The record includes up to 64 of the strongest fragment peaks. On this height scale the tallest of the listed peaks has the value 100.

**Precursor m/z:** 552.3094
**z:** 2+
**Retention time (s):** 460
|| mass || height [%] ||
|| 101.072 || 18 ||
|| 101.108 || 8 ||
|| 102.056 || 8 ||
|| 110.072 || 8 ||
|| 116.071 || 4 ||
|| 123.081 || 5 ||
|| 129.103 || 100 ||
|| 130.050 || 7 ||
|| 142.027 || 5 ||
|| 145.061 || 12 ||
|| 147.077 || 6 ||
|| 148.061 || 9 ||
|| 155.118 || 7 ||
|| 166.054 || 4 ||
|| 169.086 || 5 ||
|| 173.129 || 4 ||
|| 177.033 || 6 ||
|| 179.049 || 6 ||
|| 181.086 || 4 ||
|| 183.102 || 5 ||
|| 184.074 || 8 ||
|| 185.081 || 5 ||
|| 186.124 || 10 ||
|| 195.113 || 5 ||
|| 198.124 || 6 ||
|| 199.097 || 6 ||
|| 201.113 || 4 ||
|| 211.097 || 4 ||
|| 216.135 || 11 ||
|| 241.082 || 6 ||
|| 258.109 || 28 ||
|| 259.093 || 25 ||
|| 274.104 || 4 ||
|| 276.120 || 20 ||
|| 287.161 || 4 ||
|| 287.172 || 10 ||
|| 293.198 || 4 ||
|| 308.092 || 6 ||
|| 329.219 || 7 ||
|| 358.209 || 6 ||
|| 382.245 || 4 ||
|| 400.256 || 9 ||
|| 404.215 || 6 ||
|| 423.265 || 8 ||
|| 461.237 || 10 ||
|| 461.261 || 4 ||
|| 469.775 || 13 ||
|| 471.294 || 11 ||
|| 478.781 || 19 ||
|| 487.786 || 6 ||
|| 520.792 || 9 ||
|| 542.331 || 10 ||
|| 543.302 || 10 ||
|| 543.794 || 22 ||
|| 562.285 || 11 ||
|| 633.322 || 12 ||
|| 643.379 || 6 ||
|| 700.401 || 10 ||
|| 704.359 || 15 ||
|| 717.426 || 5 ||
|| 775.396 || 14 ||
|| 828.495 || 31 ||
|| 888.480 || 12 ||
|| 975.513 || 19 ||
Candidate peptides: {"KSLAAATGKQE": "secure"}
Formula: C46H82N14O17 | Mass error: +5.4 ppm | Bonds covered: 10 of 10 | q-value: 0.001 | Organism: Mus musculus | Neutral mass: 1102.604 Da
Labelled peaks:
ion	m/z
y1	148.061
y2	276.120
y3	404.215
y4	461.237
y5	562.285
y6	633.322
y7	704.359
y8	775.396
y9	888.480
y10	975.513
b2	216.135
b3	329.219
b4	400.256
b5	471.294
b6	542.331
b7	643.379
b8	700.401
b9	828.495
b10 2+	478.781
y1-H2O	130.050
y2-H2O	258.109
y2-NH3	259.093
b2-H2O	198.124
b4-H2O	382.245
b10-H2O 2+	469.775
a1	101.108
parent-H2O 2+	543.302
parent-NH3 2+	543.794
int(GK)	186.124
int(TGK)	287.172
int(ATGK)	358.209
immonium Q	101.072
immonium E	102.056

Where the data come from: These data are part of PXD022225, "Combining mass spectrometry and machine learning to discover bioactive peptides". The sample originates from Mus musculus. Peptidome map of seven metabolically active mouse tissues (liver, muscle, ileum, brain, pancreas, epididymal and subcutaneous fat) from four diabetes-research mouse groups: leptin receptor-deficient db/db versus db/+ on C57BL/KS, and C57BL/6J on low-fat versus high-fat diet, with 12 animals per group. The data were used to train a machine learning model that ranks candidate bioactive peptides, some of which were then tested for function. Conditions of this sample: material: brain; strain: C57BL/KS; genotype: Lepr db/+; health: lean control; time: age 15 weeks. Keep in mind that nobody digested this sample with a protease before measuring it. The data were collected using HCD fragmentation.